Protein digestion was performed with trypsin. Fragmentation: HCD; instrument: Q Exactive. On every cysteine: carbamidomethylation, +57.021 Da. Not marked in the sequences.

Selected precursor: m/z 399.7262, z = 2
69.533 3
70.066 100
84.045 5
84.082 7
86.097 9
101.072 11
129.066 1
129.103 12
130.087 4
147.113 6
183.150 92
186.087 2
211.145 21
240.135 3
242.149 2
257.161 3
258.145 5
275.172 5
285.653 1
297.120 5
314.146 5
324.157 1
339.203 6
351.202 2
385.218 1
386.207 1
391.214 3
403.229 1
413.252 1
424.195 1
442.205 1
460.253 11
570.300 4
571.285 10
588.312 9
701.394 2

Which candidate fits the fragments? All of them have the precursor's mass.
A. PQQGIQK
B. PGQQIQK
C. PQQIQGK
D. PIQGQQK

Chosen: D (PIQGQQK). Matched b and y ions: 4 for A, 4 for B, 3 for C and 9 for D.

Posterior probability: 99%
Fragment ions:
70.066 → immonium P
84.045 → immonium Q-17
84.082 → immonium K-17
86.097 → immonium L/I
101.072 → immonium Q
129.103 → y1-18
130.087 → y1-17
147.113 → y1
183.150 → a2
186.087 → int QG
211.145 → b2
242.149 → int IQ
257.161 → y2-18
258.145 → y2-17
275.172 → y2
314.146 → int QGQ
339.203 → b3
351.202 → y6^2
385.218 → y3-18
386.207 → y3-17
391.214 → precursor-17^2
403.229 → y3
442.205 → int QGQQ
460.253 → y4
571.285 → y5-17
588.312 → y5
701.394 → y6